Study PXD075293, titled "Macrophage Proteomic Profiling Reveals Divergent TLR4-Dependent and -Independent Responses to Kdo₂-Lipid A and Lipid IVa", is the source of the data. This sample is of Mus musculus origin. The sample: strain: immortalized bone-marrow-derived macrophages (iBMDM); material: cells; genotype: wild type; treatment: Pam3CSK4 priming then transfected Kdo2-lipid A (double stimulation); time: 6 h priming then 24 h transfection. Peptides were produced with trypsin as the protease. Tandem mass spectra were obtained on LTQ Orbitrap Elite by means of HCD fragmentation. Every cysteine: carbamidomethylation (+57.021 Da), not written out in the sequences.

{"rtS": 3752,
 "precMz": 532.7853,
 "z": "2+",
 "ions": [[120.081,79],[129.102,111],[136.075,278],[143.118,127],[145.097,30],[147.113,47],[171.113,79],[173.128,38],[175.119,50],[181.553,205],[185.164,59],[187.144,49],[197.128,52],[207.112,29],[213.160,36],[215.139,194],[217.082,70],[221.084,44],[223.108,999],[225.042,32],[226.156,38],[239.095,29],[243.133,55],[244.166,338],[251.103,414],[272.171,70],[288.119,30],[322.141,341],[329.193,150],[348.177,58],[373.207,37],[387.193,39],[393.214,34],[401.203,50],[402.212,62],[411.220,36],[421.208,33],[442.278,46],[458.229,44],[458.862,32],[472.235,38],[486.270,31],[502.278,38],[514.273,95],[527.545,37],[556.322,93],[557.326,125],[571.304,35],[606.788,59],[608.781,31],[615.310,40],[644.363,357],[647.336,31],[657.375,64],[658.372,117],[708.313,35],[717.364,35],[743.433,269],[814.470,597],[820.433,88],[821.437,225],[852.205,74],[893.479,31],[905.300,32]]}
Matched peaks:
147.113,y1 +K
244.166,y2 +P
557.326,y5 +EAI
644.363,y6 +S
743.433,y7 +V
814.470,y8 +A
251.103,b2 +SY
322.141,b3 +A
421.208,b4 +V
708.313,b7 +SEA
129.102,y1-18
226.156,y2-18
223.108,a2
393.214,a4
143.118,internal AV-28
171.113,internal AV
217.082,internal SE
288.119,internal SEA
401.203,internal SEAI
136.075,imm. Y
Top candidate: SYAVSEAIPK (0.99)
Modified residues: none
Monoisotopic mass: 1063.5550 Da
Precursor mass error: +1.0 ppm
Bonds covered: 7 of 9
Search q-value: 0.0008
Neutral mass: 1063.556 Da
Peptide ends: one end was not made by the enzyme